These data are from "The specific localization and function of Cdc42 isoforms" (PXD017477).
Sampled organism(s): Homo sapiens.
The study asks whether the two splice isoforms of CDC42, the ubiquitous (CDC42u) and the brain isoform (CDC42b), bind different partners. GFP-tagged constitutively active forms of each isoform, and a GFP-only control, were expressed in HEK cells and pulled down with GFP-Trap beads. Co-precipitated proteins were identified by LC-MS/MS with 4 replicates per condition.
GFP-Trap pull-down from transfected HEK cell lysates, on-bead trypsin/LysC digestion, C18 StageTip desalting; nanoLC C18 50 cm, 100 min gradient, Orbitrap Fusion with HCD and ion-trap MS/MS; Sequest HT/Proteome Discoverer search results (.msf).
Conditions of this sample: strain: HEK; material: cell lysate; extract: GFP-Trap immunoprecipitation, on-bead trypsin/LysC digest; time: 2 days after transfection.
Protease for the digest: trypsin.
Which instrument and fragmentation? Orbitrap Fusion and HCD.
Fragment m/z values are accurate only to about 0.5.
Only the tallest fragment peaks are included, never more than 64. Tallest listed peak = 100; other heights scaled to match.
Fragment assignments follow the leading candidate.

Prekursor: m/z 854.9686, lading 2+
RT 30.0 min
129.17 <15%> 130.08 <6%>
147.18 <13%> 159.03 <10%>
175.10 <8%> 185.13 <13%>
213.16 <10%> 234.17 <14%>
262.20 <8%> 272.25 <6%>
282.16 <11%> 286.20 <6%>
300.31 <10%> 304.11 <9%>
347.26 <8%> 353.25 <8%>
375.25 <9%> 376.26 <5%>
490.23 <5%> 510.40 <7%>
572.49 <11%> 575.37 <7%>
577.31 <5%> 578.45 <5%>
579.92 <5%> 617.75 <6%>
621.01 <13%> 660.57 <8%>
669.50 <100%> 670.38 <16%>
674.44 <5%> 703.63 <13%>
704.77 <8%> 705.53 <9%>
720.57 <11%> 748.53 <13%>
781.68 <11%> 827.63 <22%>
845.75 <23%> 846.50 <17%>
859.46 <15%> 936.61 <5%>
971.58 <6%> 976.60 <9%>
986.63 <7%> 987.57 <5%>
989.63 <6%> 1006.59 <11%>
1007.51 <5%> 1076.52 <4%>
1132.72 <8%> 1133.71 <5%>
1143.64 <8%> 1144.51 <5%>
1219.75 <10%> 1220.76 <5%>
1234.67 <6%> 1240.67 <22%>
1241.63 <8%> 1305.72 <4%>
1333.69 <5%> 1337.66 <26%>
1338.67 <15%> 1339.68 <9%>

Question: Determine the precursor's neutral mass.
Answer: M = (m/z − 1.00728) × 2 = 1707.923 Da.

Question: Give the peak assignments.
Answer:
m/z 147.18: y1 +K
m/z 234.17: y2 +S
m/z 347.26: y3 +L
m/z 510.40: y4 +Y
m/z 720.57: y6 +PI
m/z 976.60: y8 +KK
m/z 1132.72: y10 +GV
m/z 1219.75: y11 +S
m/z 703.63: y12++ +W
m/z 304.11: b3 +STD
m/z 490.23: b4 +W
m/z 577.31: b5 +S
m/z 989.63: b9
m/z 129.17: y1-H2O
m/z 286.20: b3-H2O
m/z 971.58: b9-H2O
m/z 845.75: prec-H2O++
m/z 159.03: Imm-W
m/z 1133.71: y10 13C
m/z 1220.76: y11 13C

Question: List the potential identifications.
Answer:
1. STDWSGVKKPIYLSK | 0.99

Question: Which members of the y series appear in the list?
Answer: y1, y2, y3, y4, y6, y8, y10, y11 and y12.

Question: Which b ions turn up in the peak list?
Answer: b3, b4, b5 and b9.